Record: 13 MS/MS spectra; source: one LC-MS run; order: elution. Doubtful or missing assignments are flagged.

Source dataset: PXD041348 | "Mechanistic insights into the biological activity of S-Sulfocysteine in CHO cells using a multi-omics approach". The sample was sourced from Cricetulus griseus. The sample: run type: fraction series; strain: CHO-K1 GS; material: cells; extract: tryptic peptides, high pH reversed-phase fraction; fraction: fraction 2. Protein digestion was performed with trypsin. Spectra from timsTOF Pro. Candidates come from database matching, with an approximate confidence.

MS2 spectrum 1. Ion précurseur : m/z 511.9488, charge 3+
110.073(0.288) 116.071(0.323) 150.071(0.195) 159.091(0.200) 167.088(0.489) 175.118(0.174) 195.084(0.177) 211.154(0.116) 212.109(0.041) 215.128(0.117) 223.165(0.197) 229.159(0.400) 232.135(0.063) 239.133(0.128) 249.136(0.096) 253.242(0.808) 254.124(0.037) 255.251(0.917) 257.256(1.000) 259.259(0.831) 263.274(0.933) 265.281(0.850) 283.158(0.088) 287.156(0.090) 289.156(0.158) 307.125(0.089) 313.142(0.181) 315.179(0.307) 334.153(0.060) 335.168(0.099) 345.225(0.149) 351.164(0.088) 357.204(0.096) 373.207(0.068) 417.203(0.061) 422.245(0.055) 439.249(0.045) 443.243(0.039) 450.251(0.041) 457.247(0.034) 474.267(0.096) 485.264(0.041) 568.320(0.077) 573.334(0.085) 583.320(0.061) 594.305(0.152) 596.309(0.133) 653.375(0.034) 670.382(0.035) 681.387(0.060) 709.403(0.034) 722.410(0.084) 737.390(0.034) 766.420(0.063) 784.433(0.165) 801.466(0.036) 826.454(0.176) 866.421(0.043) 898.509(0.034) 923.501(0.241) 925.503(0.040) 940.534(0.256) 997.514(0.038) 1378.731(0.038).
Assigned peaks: y1 +R at 175.118; y3 +LG at 345.225; y4 +E at 474.267; y5 +V at 573.334; y7^2+ +NR at 422.245; y8 +P at 940.534; b3 +[+304.2071]-SSD at 594.305; y4-NH3 at 457.247; y7-NH3 at 826.454; y8-NH3 at 923.501
Top candidate: [+304.2071]-SSDPNRVELGR 0.90

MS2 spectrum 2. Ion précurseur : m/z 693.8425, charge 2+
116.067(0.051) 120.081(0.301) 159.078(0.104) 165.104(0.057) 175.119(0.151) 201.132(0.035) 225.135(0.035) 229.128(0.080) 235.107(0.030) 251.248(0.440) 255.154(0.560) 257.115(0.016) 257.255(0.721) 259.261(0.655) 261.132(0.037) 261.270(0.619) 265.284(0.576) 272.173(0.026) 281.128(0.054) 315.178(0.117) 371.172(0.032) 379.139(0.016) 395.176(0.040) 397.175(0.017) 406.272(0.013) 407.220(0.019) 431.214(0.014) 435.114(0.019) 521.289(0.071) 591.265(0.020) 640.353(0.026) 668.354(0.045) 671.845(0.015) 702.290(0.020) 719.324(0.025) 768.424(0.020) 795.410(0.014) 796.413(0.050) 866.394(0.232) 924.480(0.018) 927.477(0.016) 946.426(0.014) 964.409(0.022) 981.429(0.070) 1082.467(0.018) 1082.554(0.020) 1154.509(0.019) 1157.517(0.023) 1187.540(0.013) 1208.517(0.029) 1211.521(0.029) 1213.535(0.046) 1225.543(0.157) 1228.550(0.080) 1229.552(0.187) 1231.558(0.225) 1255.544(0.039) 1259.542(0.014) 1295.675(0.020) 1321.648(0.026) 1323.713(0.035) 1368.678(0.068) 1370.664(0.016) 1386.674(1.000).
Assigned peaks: y1 +R at 175.119; y5 at 591.265; y6 +Q at 719.324; y7 +F at 866.394; y8 +D at 981.429; b2 +[+304.2071]-TD at 521.289; b3 +F at 668.354; b4 +Q at 796.413; b5 +Q at 924.480; y2-NH3 at 229.128; y6-NH3 at 702.290; y8-NH3 at 964.409; a3 at 640.353; a4 at 768.424; precursor at 1386.674; imm. F at 120.081
Top candidate: [+304.2071]-TDFQQGC[+57.0215]AR 0.90

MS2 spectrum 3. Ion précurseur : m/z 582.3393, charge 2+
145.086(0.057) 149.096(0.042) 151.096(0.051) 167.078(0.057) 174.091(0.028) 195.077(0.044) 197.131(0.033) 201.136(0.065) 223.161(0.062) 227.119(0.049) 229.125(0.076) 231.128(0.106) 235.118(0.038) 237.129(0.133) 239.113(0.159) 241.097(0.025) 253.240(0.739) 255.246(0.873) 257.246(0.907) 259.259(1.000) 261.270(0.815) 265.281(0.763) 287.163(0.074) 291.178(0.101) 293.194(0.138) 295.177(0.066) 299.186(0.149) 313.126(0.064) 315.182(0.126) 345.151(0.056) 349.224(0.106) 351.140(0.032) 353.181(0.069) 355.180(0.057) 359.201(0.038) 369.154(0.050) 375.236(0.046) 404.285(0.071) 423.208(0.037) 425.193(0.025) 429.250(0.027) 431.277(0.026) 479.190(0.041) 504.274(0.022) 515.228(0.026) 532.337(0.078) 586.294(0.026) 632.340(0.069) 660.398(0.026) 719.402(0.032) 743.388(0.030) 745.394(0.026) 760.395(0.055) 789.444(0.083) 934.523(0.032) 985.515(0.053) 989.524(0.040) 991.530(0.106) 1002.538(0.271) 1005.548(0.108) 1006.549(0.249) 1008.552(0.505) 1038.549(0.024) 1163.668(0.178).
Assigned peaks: y3 +LSR at 375.236; y4 +E at 504.274; y5 +Q at 632.340; y6 +Q at 760.395; b1 +[+304.2071]-V at 404.285; b2 +Q at 532.337; b3 +Q at 660.398; b4 +E at 789.444; precursor at 1163.668
Top candidate: [+304.2071]-VQQELSR 0.45 / [+304.2071]-VQQEISR 0.45
I/L variants: identical fragment masses.

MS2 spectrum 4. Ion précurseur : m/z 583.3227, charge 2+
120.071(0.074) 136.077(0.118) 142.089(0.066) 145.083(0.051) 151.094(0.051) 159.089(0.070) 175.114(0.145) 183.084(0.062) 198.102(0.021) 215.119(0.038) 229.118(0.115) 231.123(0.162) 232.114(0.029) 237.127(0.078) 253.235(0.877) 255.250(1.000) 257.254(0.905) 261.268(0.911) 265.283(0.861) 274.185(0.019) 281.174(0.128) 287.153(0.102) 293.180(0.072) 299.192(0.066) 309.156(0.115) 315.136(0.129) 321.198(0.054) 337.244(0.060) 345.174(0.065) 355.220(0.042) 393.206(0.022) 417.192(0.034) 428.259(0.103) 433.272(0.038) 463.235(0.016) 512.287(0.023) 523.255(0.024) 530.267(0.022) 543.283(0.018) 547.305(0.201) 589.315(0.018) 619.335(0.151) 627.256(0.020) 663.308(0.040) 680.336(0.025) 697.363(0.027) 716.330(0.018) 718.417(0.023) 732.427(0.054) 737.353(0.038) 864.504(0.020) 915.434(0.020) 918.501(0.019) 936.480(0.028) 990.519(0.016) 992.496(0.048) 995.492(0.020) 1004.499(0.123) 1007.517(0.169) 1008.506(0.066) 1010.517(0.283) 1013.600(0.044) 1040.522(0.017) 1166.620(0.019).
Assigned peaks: y2 +VR at 274.185; y4 +IC[+57.0215] at 547.305; b1 +[+304.2071]-Q at 433.272; b3 +AD at 619.335; b4 +I at 732.427; y3-NH3 at 417.192; y4-NH3 at 530.267; y6-NH3 at 716.330
Top candidate: [+304.2071]-QADIC[+57.0215]VR 0.90

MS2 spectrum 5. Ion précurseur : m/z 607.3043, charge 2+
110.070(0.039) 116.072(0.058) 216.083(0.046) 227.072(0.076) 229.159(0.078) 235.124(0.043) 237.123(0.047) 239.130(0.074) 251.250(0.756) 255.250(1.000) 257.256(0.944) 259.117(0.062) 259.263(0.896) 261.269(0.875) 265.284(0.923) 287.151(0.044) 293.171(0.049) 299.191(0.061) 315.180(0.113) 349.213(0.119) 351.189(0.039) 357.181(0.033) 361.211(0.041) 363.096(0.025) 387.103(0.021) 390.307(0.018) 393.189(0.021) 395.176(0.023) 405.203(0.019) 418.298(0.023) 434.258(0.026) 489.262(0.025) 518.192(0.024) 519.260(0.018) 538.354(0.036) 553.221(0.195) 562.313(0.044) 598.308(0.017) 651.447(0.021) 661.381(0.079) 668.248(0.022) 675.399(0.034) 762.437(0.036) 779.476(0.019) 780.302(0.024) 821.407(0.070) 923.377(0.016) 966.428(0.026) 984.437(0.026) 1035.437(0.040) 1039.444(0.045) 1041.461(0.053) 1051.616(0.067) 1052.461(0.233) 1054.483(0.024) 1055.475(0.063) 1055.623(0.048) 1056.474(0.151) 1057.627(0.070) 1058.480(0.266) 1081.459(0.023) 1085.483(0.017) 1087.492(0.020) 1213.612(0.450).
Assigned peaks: y3 +MSR at 393.189; y4 +C[+57.0215] at 553.221; y5 +D at 668.248; b1 +[+304.2071]-L at 418.298; b3 +QD at 661.381; b4 +C[+57.0215] at 821.407; a1 at 390.307
Top candidate: [+304.2071]-LQDC[+57.0215]MSR 0.90

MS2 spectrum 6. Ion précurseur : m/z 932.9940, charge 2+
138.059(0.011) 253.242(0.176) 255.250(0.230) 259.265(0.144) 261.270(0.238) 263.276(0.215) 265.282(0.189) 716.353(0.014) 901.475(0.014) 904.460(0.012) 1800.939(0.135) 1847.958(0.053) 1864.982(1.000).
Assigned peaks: b3 +[+304.2071]-NC[+57.0215]H at 716.353; precursor at 1864.982
Top candidate: [+304.2071]-NC[+57.0215]HLNENIDK[+304.2071] 0.60 / something else 0.40

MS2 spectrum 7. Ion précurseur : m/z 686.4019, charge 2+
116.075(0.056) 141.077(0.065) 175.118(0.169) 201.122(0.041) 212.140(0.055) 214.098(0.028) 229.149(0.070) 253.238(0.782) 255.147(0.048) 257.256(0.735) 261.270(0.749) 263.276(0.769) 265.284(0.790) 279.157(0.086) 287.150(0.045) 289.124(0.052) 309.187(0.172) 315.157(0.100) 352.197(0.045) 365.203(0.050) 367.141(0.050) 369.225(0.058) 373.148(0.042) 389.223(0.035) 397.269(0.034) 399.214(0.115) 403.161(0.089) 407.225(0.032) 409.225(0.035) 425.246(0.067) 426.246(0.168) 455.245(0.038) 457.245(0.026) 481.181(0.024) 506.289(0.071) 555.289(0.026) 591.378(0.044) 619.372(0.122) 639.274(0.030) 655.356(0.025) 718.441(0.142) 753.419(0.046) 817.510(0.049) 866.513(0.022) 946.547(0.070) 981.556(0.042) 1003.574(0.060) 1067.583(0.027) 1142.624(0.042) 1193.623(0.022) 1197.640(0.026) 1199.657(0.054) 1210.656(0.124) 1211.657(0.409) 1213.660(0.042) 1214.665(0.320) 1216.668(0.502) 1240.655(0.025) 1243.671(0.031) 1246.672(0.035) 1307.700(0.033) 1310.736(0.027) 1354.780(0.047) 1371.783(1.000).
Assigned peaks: y1 +R at 175.118; y3 +PP at 369.225; y4 +G at 426.246; y5 +E at 555.289; y7 +VV at 753.419; y8 +I at 866.513; b2 +[+304.2071]-SN at 506.289; b3 +I at 619.372; b4 +V at 718.441; b5 +V at 817.510; b6 +E at 946.547; b7 +G at 1003.574; y2-NH3 at 255.147; y3-NH3 at 352.197; y8-NH3^2+ at 425.246; a3 at 591.378; precursor at 1371.783
Top candidate: [+304.2071]-SNIVVEGPPR 0.90

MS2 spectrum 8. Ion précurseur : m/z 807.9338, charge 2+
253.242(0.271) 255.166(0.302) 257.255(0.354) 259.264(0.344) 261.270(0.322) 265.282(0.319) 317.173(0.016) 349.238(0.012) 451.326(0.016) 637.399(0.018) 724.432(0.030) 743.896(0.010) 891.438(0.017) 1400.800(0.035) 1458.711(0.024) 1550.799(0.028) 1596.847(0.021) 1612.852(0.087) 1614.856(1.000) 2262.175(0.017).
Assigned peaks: y2 +WK[+304.2071] at 637.399; y3 +S at 724.432; y6 +EK[+304.2071]D at 1400.800; b5 at 891.438; precursor at 1614.856
Top candidate: [+42.0106]-GDEK[+304.2071]DSWK[+304.2071] 0.90

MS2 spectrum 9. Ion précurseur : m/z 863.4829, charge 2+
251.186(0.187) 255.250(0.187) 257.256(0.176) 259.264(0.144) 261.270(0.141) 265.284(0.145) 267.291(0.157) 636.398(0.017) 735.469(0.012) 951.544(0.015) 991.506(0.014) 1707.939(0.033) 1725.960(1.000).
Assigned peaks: y3 +ANK[+304.2071] at 636.398; y4 +V at 735.469; y6 +SE at 951.544; b6 at 991.506; precursor at 1725.960
Top candidate: [+304.2071]-DNQLSEVANK[+304.2071] 0.90

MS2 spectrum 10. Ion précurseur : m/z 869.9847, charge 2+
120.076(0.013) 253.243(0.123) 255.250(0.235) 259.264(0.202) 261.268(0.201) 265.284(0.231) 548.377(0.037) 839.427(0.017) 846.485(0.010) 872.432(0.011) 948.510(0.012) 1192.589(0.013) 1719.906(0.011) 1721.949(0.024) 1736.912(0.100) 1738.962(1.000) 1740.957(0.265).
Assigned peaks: y2 +PK[+304.2071] at 548.377; b6 at 948.510; precursor at 1738.962
Top candidate: [+304.2071]-IGAC[+57.0215]ELNEPK[+304.2071] 0.60 / something else 0.40

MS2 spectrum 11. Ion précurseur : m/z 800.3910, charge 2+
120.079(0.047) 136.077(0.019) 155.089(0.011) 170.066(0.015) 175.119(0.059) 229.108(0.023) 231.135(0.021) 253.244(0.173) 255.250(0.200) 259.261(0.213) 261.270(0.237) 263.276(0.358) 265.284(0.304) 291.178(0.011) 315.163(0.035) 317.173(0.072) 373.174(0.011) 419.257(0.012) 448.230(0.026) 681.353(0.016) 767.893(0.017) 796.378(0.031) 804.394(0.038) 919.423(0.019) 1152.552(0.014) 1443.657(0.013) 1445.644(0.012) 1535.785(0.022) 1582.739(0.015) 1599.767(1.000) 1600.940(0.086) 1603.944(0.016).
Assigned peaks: y1 +R at 175.119; y3 +SW at 448.230; y6 +IQD at 804.394; y7 +D at 919.423; b1 +[+304.2071]-N at 419.257; b3 +FD at 681.353; b4 +D at 796.378; b7 +IQD at 1152.552; precursor at 1599.767; imm. F at 120.079
Top candidate: [+304.2071]-NFDDIQDSWR 0.90

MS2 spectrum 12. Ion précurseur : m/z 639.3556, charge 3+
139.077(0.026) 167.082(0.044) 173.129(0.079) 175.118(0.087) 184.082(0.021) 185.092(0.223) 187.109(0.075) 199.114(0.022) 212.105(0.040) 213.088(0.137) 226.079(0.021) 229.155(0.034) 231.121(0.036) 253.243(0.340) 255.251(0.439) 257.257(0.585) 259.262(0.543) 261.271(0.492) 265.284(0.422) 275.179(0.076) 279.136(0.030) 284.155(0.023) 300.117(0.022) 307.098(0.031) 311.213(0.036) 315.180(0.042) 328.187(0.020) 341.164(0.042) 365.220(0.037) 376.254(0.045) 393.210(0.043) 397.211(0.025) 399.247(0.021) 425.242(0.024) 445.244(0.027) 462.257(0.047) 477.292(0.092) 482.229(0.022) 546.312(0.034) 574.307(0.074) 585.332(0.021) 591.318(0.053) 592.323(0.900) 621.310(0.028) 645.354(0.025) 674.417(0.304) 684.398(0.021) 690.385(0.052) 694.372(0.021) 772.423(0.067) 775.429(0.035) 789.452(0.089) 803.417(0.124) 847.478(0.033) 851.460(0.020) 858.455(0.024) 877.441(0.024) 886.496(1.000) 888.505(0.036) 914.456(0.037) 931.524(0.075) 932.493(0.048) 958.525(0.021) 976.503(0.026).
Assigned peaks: y1 +R at 175.118; y6 at 674.417; y8 +PD at 886.496; b1 +[+304.2071]-A at 376.254; b2 +T at 477.292; b3 +D at 592.323; b5 +PN at 803.417; y7-NH3 at 772.423; b3-H2O at 574.307; b6-NH3 at 914.456; a5 at 775.429; precursor^2+ at 958.525; int. DVI at 328.187
Top candidate: [+304.2071]-ATDPNQVPDVISSIR 0.98

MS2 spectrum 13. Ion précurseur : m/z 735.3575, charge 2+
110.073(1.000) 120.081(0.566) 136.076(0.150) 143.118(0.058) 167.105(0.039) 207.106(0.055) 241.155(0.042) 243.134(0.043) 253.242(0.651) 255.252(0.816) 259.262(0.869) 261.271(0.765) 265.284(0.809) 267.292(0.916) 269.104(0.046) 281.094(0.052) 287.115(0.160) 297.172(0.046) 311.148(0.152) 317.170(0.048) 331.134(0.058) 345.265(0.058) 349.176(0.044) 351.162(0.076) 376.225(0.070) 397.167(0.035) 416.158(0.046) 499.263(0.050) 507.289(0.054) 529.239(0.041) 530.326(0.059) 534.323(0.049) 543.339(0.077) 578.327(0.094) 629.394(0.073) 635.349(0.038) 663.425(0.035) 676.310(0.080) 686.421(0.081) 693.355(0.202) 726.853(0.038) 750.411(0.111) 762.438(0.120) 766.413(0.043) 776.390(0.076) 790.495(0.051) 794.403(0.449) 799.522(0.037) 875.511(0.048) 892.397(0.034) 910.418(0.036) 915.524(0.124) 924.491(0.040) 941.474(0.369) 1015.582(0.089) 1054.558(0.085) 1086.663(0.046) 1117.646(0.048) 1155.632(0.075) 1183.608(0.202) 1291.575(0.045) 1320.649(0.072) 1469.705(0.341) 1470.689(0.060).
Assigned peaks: y2 +HM at 287.115; y3 +E at 416.158; b2 +[+304.2071]-C[+57.0215]L at 578.327; b6 at 1054.558; b7 +E at 1183.608; b8 +H at 1320.649; imm. H at 110.073
Top candidate: [+304.2071]-C[+57.0215]LQNHPEHM 0.75 / something else 0.25